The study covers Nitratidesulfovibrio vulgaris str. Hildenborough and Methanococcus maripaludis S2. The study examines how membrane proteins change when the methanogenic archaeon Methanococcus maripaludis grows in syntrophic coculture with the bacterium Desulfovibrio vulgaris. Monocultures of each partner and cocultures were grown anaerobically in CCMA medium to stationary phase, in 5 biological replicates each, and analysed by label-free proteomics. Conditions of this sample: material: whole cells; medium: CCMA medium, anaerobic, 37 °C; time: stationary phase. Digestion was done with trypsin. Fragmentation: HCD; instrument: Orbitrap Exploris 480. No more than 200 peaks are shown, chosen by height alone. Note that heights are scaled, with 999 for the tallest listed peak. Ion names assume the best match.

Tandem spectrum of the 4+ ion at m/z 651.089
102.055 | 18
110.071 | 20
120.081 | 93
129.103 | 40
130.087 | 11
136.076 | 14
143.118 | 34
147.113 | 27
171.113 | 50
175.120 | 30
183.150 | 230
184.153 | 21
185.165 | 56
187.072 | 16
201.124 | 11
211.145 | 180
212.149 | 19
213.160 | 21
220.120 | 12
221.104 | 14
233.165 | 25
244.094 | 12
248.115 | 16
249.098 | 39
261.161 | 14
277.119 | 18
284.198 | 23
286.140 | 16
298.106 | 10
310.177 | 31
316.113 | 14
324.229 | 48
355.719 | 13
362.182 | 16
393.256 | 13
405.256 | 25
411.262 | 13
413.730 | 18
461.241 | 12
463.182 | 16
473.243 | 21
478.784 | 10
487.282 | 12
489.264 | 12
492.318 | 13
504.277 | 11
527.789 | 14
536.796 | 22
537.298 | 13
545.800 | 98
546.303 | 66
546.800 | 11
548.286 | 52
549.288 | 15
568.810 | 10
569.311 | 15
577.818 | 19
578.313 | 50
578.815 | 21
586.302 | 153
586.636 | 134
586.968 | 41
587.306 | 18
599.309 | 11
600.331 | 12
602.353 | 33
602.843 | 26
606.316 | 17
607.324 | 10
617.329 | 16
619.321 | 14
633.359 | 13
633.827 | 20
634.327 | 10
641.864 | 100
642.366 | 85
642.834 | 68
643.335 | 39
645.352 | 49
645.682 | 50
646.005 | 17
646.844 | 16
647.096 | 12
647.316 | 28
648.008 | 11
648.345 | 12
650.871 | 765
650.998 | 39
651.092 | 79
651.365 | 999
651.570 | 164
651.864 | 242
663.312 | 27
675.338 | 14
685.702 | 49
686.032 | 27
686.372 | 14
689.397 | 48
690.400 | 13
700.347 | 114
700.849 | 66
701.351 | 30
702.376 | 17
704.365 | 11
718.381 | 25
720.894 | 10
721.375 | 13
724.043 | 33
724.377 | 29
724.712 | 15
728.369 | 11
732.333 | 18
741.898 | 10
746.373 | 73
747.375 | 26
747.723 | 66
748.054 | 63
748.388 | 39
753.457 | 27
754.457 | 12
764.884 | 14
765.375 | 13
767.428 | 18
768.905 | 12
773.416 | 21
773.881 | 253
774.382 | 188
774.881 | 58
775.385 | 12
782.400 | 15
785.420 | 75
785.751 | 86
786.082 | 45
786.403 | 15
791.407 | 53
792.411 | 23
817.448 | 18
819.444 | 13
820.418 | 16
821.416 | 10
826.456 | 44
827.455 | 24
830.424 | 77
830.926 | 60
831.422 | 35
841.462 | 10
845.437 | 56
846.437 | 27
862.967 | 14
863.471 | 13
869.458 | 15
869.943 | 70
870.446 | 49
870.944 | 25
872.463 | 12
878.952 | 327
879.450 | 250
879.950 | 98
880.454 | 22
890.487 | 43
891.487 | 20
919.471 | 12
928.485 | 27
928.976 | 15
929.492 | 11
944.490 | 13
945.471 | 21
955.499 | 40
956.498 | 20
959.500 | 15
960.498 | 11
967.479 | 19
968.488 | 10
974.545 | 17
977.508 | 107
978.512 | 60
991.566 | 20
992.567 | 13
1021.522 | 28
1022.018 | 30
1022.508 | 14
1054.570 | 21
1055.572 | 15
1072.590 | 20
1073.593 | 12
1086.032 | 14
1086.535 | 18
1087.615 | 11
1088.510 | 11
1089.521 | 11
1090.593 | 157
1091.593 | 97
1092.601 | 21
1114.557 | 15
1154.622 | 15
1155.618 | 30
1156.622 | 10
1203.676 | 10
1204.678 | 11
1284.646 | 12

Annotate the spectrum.
ion	m/z
y1 +R	175.120
y4 +ESL	504.277
y6 +GK	689.397
y7 +H	826.456
y7 2+	413.730
y8 +E	955.499
y9 +V	1054.570
y9 2+	527.789
y10 +T	1155.618
y10 2+	578.313
y11 +E	1284.646
y11 2+	642.834
y12 2+ +D	700.347
y13 2+ +F	773.881
y14 2+ +L	830.424
y15 2+ +P	878.952
y15 3+	586.302
y16 2+ +V	928.485
y16 3+	619.321
y18 2+ +GE	1021.522
y19 2+ +E	1086.032
b2 +VA	171.113
b3 +L	284.198
b6 +FEG	617.329
b7 +E	746.373
b8 +V	845.437
y10-H2O 2+	569.311
y11-H2O 2+	633.827
y13-H2O 2+	764.884
y13-NH3 2+	765.375
y15-H2O 2+	869.943
y16-H2O 2+	919.471
b7-H2O	728.369
a2	143.118
a7	718.381
a8	817.448
p 4+	651.092
internal-PL-CO	183.150
internal-EG	187.072
internal-TV	201.124
internal-PL	211.145
internal-LF-CO	233.165
internal-LF	261.161
internal-FE	277.119
internal-GEV	286.140
internal-EGE-H2O	298.106
internal-EGE	316.113
internal-ALFE	461.241
internal-FEGE	463.182
internal-PLFD	473.243
imm E	102.055
imm H	110.071
imm F	120.081
internal-PL-CO isotope	184.153
internal-PL isotope	212.149
y10 2+ isotope	578.815
y15 3+ isotope	586.636
y15 3+ 2nd isotope	586.968
y15 3+ 3rd isotope	587.306
y11-H2O 2+ isotope	634.327
y11 2+ isotope	643.335
y6 isotope	690.400
y12 2+ isotope	700.849
y12 2+ 2nd isotope	701.351
b7 isotope	747.375
y13 2+ isotope	774.382
y13 2+ 2nd isotope	774.881
y13 2+ 3rd isotope	775.385
y7 isotope	827.455
y14 2+ isotope	830.926
y14 2+ 2nd isotope	831.422
b8 isotope	846.437
y15-H2O 2+ isotope	870.446
y15-H2O 2+ 2nd isotope	870.944
y15 2+ isotope	879.450
y15 2+ 2nd isotope	879.950
y15 2+ 3rd isotope	880.454
y8 isotope	956.498
y18 2+ isotope	1022.018
y9 isotope	1055.572
y19 2+ isotope	1086.535
y10 isotope	1156.622

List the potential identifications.
VALFEGEVPLFDETVEHGKESLR - 0.99